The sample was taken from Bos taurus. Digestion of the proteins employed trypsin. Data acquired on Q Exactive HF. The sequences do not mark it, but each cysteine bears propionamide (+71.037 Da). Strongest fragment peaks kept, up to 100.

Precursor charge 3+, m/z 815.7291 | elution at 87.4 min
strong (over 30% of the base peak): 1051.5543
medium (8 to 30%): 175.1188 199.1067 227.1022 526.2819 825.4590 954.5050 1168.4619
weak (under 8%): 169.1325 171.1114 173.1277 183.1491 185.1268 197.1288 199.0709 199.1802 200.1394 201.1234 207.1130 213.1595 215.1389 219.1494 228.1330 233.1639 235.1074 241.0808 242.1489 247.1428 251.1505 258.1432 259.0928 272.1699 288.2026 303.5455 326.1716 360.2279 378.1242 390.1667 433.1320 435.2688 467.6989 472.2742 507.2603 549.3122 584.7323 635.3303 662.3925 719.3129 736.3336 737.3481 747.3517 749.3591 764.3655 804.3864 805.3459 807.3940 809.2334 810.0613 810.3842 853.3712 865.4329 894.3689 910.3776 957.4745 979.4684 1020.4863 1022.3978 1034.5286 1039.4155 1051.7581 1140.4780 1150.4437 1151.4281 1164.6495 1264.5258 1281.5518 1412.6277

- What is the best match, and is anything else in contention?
  VFIM[+15.9949]DNCEELIPEYLNFIR (prob. 99%)

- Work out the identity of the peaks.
  y1+ at 175.1188; y2+ at 288.2026; y3+ at 435.2688; y4+ at 549.3122; y5+ at 662.3925; y6+ at 825.4590; y7+ at 954.5050; y8+ at 1051.5543; y8++ at 526.2819; y9+ at 1164.6495; b2+ at 247.1428; b3+ at 360.2279; b4+ at 507.2603; b6+ at 736.3336; b7+ at 910.3776; b8+ at 1039.4155; b9+ at 1168.4619; b10+ at 1281.5518; y8-NH3+ at 1034.5286; b6-NH3+ at 719.3129; b8-NH3+ at 1022.3978; b9-H2O+ at 1150.4437; b9-NH3+ at 1151.4281; b10-NH3+ at 1264.5258; a2+ at 219.1494; parent-NH3+++ at 810.0613; internal-PE-CO at 199.1067; internal-LN-CO at 200.1394; internal-PE at 227.1022; internal-LN at 228.1330; internal-EE-H2O at 241.0808; internal-EE at 259.0928; internal-PEY at 390.1667

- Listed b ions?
  b2, b3, b4, b6, b7, b8, b9 and b10.

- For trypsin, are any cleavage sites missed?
  No, none.

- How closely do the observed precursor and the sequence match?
  The error is -4.1 ppm, given a calculated m/z of 815.7325.